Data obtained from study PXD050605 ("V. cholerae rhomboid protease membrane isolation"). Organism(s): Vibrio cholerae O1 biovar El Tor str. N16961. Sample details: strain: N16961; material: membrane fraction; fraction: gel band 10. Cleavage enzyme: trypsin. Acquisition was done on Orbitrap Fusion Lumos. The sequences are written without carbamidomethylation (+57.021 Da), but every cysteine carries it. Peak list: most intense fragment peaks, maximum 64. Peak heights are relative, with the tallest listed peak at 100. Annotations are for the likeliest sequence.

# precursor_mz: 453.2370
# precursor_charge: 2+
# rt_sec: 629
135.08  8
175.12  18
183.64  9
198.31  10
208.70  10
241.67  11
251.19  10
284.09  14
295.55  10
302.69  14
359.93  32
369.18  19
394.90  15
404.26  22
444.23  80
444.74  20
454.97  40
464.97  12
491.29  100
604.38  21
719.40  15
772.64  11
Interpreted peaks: {"491.29": "y4", "444.23": "parent-H2O++", "404.26": "y3", "604.38": "y5", "175.12": "y1", "719.40": "y6", "302.69": "y5++", "284.09": "b3-H2O"}
Peptide candidates:
1. EGDISTKR | high, 99%
Monoisotopic mass: 904.4614 Da
Error: -2.2 ppm
Backbone bonds with an ion: 5 of 7
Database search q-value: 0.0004
Taxon: Vibrio cholerae
Precursor neutral mass: 904.459 Da
Residues whose order the peaks leave open: E1-G2, T6-K7